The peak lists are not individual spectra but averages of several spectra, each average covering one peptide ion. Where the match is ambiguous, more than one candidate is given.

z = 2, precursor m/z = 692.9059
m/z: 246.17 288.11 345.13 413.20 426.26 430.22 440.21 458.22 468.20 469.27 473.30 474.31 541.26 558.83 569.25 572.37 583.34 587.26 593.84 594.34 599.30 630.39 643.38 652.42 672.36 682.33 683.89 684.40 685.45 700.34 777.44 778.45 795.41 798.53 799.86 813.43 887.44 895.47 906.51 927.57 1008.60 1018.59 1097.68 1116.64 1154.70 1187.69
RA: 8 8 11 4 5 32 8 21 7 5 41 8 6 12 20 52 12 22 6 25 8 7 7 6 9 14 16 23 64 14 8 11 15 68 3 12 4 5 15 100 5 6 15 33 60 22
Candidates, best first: {"TEGGLELLVNIVK": "firm"}
Elemental formula: C62H109N15O20
Calculated mass: 1383.7973 Da
Explained intensity: 73%
Backbone bonds with an ion: 9 of 12
Order not fixed by the main ion series: T1-E2, N10-I11, V12-K13
Peaks accounted for: 246.17 (y2) | 288.11 (b3) | 345.13 (b4) | 426.26 (internal VNIV) | 430.22 (a5) | 440.21 (b5-18) | 458.22 (b5) | 473.30 (y4) | 569.25 (b6-18) | 572.37 (y5) | 587.26 (b6) | 682.33 (b7-18) | 683.89 (prec-18^2) | 684.40 (prec-18^2 M+1) | 685.45 (y6) | 700.34 (b7) | 795.41 (b8-18) | 798.53 (y7) | 813.43 (b8) | 927.57 (y8) | 1097.68 (y10) | 1154.70 (y11)

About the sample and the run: The specimen is from Zea mays. Fragment ions were generated by CID.